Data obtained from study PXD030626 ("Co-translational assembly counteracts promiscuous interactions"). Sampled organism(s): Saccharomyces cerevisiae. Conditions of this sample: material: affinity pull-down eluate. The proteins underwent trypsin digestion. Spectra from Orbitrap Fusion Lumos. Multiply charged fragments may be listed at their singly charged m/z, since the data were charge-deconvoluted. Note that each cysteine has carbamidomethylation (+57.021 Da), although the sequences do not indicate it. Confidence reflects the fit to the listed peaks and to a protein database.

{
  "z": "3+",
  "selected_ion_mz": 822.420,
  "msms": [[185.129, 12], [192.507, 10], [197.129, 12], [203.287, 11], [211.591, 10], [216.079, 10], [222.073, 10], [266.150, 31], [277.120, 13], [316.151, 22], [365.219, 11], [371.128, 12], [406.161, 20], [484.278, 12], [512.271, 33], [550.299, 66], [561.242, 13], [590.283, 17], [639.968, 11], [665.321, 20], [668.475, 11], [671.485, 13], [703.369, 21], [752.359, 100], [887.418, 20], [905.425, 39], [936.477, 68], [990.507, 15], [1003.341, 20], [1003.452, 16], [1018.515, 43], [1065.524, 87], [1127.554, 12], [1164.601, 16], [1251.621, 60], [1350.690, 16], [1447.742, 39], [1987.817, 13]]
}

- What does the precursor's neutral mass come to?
  Neutral mass = 3 × (m/z − 1.00728) = 2464.238 Da.

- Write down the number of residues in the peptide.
  Residue count: 22.

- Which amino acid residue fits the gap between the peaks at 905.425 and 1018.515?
  The gap amounts to 113.090; the matching residue is leucine or isoleucine (L/I) at residue mass 113.084.

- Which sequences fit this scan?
  AIFEELSDIPVSVELASDFLDR (0.99)

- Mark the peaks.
  - 185.13: b2
- 197.13: int PV
- 277.12: int FE
- 316.15: int LSD
- 406.16: int FEE
- 512.27: int PVSVE
- 550.30: y4
- 590.28: b5
- 665.32: y5
- 703.37: b6
- 752.36: y6
- 887.42: b8-H2O
- 905.43: b8
- 936.48: y8
- 1018.52: b9
- 1065.52: y9
- 1164.60: y10
- 1251.62: y11
- 1350.69: y12
- 1447.74: y13

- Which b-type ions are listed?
  b2, b5, b6, b8 and b9.

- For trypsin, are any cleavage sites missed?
  No, none.

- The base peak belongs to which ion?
  Peak at m/z 752.359, assigned y6: the last 6 residues (SDFLDR), charge 1+.

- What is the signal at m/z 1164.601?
  The ion observed at m/z 1164.601 is y10. It represents the last 10 residues (VELASDFLDR), charge 1+.